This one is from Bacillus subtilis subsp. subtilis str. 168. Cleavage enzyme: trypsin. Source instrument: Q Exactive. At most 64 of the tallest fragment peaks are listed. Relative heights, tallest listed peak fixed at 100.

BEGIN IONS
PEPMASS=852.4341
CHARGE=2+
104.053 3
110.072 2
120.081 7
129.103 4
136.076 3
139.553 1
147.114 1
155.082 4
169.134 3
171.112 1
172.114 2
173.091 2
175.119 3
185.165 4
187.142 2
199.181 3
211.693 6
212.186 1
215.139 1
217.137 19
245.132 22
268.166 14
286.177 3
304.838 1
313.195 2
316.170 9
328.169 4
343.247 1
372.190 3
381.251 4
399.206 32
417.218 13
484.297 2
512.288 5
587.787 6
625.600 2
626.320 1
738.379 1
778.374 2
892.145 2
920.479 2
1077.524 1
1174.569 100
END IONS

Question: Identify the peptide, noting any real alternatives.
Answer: MLATIPGLENVQMMR
Est. probability: 99%

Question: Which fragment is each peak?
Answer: 1174.569 [y10]; 399.206 [b4-H2O]; 245.132 [b2]; 217.137 [a2]; 268.166 [internal IPG]; 417.218 [b4]; 316.170 [b3]; 587.787 [y10++]; 512.288 [b5-H2O]; 155.082 [internal PG]; 381.251 [internal IPGL]; 175.119 [y1]; 104.053 [Imm-M]; 286.177 [internal LAT]; 173.091 [internal AT]; 778.374 [y6]; 1077.524 [y9]; 215.139 [internal TI]; 171.112 [internal GL]

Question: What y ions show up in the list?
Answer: y1, y6, y9 and y10.

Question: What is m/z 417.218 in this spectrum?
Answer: At m/z 417.218 the ion is b4, which denotes the first 4 residues (MLAT), charge 1+.